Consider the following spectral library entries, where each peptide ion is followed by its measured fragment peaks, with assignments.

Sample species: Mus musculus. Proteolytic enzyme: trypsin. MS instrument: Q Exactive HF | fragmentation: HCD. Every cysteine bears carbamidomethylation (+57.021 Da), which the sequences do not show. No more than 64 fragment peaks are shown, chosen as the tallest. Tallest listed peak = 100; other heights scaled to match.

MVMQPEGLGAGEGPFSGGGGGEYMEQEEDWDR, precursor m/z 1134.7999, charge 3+
120.080	20	imm F
129.102	13	?
136.075	37	imm Y
149.074	12	?
155.081	13	int. GP
159.091	11	imm W
175.118	100	y1
187.070	14	int. EG
203.120	55	a2
217.133	15	?
227.102	12	int. PE
231.115	80	b2
244.091	14	int. GEG
260.105	55	int. MQ
284.122	14	int. PEG
288.201	18	?
290.144	37	y2
314.148	13	int. PFS-H2O
332.159	16	int. PFS
359.171	18	int. VMQ
362.155	23	b3
379.182	24	?
389.181	12	int. GPFS
397.207	14	int. PEGL
476.223	66	y3
490.214	33	b4
525.266	15	int. PEGLGA
551.255	16	?
591.250	45	y4
662.288	27	?
711.329	21	?
716.205	12	?
720.291	39	y5
768.355	14	?
803.329	13	?
849.333	55	y6
886.412	28	b8
960.362	20	y7-NH3
977.391	61	y7
1014.471	23	b10
1073.407	11	?
1073.923	19	?
1088.418	17	y8-H2O
1102.433	16	?
1103.485	12	?
1106.433	89	y8
1112.487	16	?
1124.469	22	?
1128.036	19	?
1136.554	40	?
1157.043	12	?
1237.472	73	y9
1257.554	16	b13
1348.656	13	?
1400.536	60	y10
1457.589	19	?
1461.710	14	?
1529.573	13	y11
1586.598	16	y12
1643.620	19	y13
1700.646	15	y14
1757.669	18	y15
1814.686	32	y16
1901.716	18	y17
Match probability: 99%

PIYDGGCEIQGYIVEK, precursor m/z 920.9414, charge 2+
120.080	16	?
129.102	47	y1-H2O
130.086	18	y1-NH3
136.075	61	imm Y
147.112	34	y1
175.118	87	?
183.148	100	a2
201.122	23	?
202.081	12	?
211.143	55	b2
215.138	12	?
229.117	15	?
230.076	36	int. DGG
243.132	11	?
258.143	16	y2-H2O
276.154	18	y2
288.202	11	?
301.113	39	?
329.144	21	?
355.159	17	?
372.187	42	?
375.224	17	y3
400.182	21	?
447.257	11	?
468.243	15	?
488.306	11	y4
489.233	13	b4
513.278	13	?
610.333	57	?
611.326	13	?
615.288	21	?
628.341	47	?
643.281	67	?
691.360	13	y6-NH3
708.393	16	y6
728.374	12	?
756.366	37	?
777.387	20	?
778.389	29	?
791.413	12	?
792.406	18	?
836.450	12	y7
891.474	15	?
903.510	35	?
904.499	34	?
911.955	13	?
939.500	14	?
940.500	20	?
1024.493	14	?
1067.557	11	?
1068.561	14	?
1126.543	14	?
1183.557	18	?
1238.584	17	?
1239.583	31	?
1240.583	49	?
1325.606	18	?
1326.614	54	?
1327.615	92	?
1352.638	17	y12
1439.693	25	?
1440.698	56	?
1467.676	17	y13
1630.734	18	y14
Match probability: 99%